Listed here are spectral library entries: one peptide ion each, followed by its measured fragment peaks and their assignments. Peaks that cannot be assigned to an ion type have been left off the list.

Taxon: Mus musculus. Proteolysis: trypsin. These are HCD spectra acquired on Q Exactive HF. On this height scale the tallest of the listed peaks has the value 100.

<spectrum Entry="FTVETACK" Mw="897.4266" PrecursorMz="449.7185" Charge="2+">
<peaks>
  <pt moz="102.0553" int="11" ion="E immonium"/>
  <pt moz="120.0811" int="100" ion="F immonium"/>
  <pt moz="129.1024" int="45" ion="y1-H2O"/>
  <pt moz="130.0864" int="31" ion="y1-NH3"/>
  <pt moz="147.1129" int="48" ion="y1"/>
  <pt moz="173.1285" int="34" ion="internal-TV-CO"/>
  <pt moz="201.1234" int="17" ion="internal-TV"/>
  <pt moz="221.1285" int="28" ion="a2"/>
  <pt moz="231.1138" int="6" ion="b2-H2O"/>
  <pt moz="249.1236" int="11" ion="b2"/>
  <pt moz="250.1225" int="10" ion="y2"/>
  <pt moz="321.1576" int="6" ion="y3"/>
  <pt moz="422.2066" int="16" ion="y4"/>
  <pt moz="533.2383" int="6" ion="y5-H2O"/>
  <pt moz="551.2495" int="16" ion="y5"/>
  <pt moz="650.3174" int="34" ion="y6"/>
  <pt moz="751.3638" int="24" ion="y7"/>
</peaks>
</spectrum>
Match confidence: 90%

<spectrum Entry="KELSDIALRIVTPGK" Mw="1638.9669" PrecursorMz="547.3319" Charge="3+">
<peaks>
  <pt moz="102.0557" int="10" ion="E immonium"/>
  <pt moz="129.1024" int="100" ion="y1-H2O"/>
  <pt moz="130.0865" int="29" ion="y1-NH3"/>
  <pt moz="147.1129" int="46" ion="y1"/>
  <pt moz="201.1234" int="11" ion="internal-LS"/>
  <pt moz="204.1342" int="14" ion="y2"/>
  <pt moz="215.1387" int="26" ion="internal-EL-CO"/>
  <pt moz="240.1345" int="15" ion="b2-H2O"/>
  <pt moz="241.1178" int="9" ion="b2-NH3"/>
  <pt moz="243.1343" int="9" ion="internal-EL"/>
  <pt moz="258.1447" int="8" ion="b2"/>
  <pt moz="301.1869" int="54" ion="y3"/>
  <pt moz="402.2363" int="11" ion="y4"/>
  <pt moz="534.3535" int="10" ion="y10++"/>
  <pt moz="541.6564" int="26" ion="precursor-NH3+++"/>
  <pt moz="635.3877" int="17" ion="y12++"/>
  <pt moz="670.4099" int="12" ion="b12++"/>
  <pt moz="691.9281" int="24" ion="y13++"/>
  <pt moz="692.4256" int="24" ion="y13++ iso1"/>
  <pt moz="747.4360" int="8" ion="b14++"/>
  <pt moz="747.9425" int="8" ion="y14-NH3++"/>
  <pt moz="756.4444" int="24" ion="y14++"/>
  <pt moz="756.9476" int="27" ion="y14++ iso1"/>
</peaks>
</spectrum>
Match confidence: 99%

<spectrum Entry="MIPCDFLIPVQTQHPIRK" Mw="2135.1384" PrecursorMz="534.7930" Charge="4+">
<peaks>
  <pt moz="104.0534" int="9" ion="M immonium"/>
  <pt moz="110.0716" int="12" ion="H immonium"/>
  <pt moz="120.0811" int="22" ion="F immonium"/>
  <pt moz="129.1025" int="18" ion="y1-H2O"/>
  <pt moz="130.0866" int="11" ion="y1-NH3"/>
  <pt moz="147.1129" int="25" ion="y1"/>
  <pt moz="169.1337" int="25" ion="internal-PV-CO"/>
  <pt moz="197.1287" int="12" ion="internal-PV"/>
  <pt moz="217.1370" int="37" ion="a2"/>
  <pt moz="245.1320" int="9" ion="b2"/>
  <pt moz="316.0964" int="22" ion="internal-PCD"/>
  <pt moz="401.9039" int="25" ion="y10+++"/>
  <pt moz="463.1638" int="17" ion="internal-PCDF"/>
  <pt moz="495.7828" int="10" ion="y8-NH3++"/>
  <pt moz="504.2929" int="14" ion="y8++"/>
  <pt moz="513.3518" int="24" ion="y4"/>
  <pt moz="553.8255" int="11" ion="y9++"/>
  <pt moz="576.2485" int="22" ion="internal-PCDFL"/>
  <pt moz="602.3529" int="100" ion="y10++"/>
  <pt moz="650.4116" int="17" ion="y5"/>
  <pt moz="707.2891" int="24" ion="b6"/>
  <pt moz="820.3679" int="12" ion="b7"/>
  <pt moz="879.5161" int="13" ion="y7"/>
  <pt moz="1007.5796" int="14" ion="y8"/>
</peaks>
</spectrum>
Match confidence: 99%

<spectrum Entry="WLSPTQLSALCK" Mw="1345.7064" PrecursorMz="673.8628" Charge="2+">
<peaks>
  <pt moz="129.1024" int="15" ion="y1-H2O"/>
  <pt moz="130.0865" int="10" ion="y1-NH3"/>
  <pt moz="147.1129" int="18" ion="y1"/>
  <pt moz="159.0916" int="45" ion="W immonium"/>
  <pt moz="185.0922" int="9" ion="internal-SP"/>
  <pt moz="250.1219" int="10" ion="y2"/>
  <pt moz="272.1759" int="100" ion="a2"/>
  <pt moz="300.1714" int="37" ion="b2"/>
  <pt moz="327.1655" int="7" ion="internal-PTQ"/>
  <pt moz="387.2025" int="19" ion="b3"/>
  <pt moz="434.2437" int="8" ion="y4"/>
  <pt moz="480.7624" int="14" ion="y9++"/>
  <pt moz="515.2733" int="16" ion="y10-H2O++"/>
  <pt moz="521.2759" int="17" ion="y5"/>
  <pt moz="524.2803" int="11" ion="y10++"/>
  <pt moz="527.2808" int="7" ion="internal-PTQLS"/>
  <pt moz="634.3607" int="15" ion="y6"/>
  <pt moz="762.4224" int="12" ion="y7"/>
  <pt moz="863.4683" int="14" ion="y8"/>
  <pt moz="960.5181" int="59" ion="y9"/>
  <pt moz="1047.5511" int="87" ion="y10"/>
  <pt moz="1160.6294" int="12" ion="y11"/>
</peaks>
</spectrum>
Match confidence: 99%